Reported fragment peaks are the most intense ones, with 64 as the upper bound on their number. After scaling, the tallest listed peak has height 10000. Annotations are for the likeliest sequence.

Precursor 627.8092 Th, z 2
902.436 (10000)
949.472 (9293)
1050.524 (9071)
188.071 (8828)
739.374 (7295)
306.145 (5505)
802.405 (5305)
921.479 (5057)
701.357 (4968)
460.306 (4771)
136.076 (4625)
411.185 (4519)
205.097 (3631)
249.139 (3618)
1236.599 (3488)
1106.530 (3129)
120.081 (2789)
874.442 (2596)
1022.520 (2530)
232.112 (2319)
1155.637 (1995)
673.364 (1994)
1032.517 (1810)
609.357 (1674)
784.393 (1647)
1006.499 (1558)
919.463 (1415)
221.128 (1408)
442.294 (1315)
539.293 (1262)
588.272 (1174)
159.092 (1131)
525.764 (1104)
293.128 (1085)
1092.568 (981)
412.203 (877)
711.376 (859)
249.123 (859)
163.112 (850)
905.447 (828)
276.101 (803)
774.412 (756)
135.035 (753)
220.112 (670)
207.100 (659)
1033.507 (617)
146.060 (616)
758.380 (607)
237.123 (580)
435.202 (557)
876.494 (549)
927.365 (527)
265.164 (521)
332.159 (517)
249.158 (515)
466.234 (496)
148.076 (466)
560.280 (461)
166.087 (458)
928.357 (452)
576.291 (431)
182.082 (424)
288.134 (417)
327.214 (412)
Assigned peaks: 120.081 is F immonium, 159.092 is W immonium, 205.097 is y1, 288.134 is y2-H2O, 306.145 is y2, 435.202 is y3-H2O, 466.234 is b9-H2O^2+, 525.764 is b10^2+, 560.280 is a6, 588.272 is b6, 673.364 is a7, 701.357 is b7, 774.412 is a8, 784.393 is b8-H2O, 802.405 is b8, 921.479 is a9, 949.472 is b9, 1022.520 is a10, 1032.517 is b10-H2O, 1050.524 is b10
Peptide call: SSREGAITFTW [very high, 99%]
Modifications: none | Molecular formula: C56H83N15O18 | Error: -0.2 ppm | Bonds covered: 5 of 10 | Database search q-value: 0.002 | Source protein: Signal transducer and activator of transcription 1-alpha/beta (STAT1, P42224) | Location: 606-616 | Protein's organism: Homo sapiens | Observed mass: 1253.604 Da

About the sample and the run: Sample from Homo sapiens. Recorded for this sample: material: primary tumor tissue (colon); clinical group: colorectal adenocarcinoma; extract: HLA class I peptides (W6/32 immunoprecipitation). Measurement was carried out with no protease digestion. The mass spectrometer was Orbitrap Ascend.